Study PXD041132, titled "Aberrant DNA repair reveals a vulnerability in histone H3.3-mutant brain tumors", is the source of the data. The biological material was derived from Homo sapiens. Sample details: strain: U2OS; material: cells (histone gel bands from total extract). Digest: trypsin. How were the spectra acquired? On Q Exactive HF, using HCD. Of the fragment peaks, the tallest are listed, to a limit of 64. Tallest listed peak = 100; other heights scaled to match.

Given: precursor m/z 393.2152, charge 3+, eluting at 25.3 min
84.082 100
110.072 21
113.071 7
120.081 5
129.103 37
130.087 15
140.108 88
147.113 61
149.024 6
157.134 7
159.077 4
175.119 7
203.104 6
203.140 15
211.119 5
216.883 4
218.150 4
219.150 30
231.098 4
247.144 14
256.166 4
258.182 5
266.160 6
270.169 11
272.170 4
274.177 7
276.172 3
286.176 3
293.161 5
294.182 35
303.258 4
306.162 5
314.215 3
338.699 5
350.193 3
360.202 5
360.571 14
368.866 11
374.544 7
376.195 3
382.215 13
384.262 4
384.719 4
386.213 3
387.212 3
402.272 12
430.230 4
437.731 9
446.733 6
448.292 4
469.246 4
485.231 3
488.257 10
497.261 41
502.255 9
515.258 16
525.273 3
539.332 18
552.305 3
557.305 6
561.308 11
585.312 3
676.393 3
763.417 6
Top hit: K[Propionyl]TESHHK[Propionyl]AK 75% / [Propionyl]-KTESHHK[Propionyl]AK 10%
The peaks do not settle the modification site.
Measured neutral mass: 1176.624 Da
Fragment annotation for the first candidate: imm. K-NH3 84.08; imm. H 110.07; y1-H2O 129.10; y1-NH3 130.09; y1 147.11; a1 157.13; y2 218.15; a2 258.18; y4^2+ 270.17; b2 286.18; y5^2+ 338.70; y6^2+ 382.22; y3-H2O 384.26; parent-H2O^3+ 387.21; y3 402.27; y7-H2O^2+ 437.73; y7^2+ 446.73; b4-NH3 485.23; y8-H2O^2+ 488.26; y8^2+ 497.26; b4 502.26; y4 539.33; y5 676.39; y6 763.42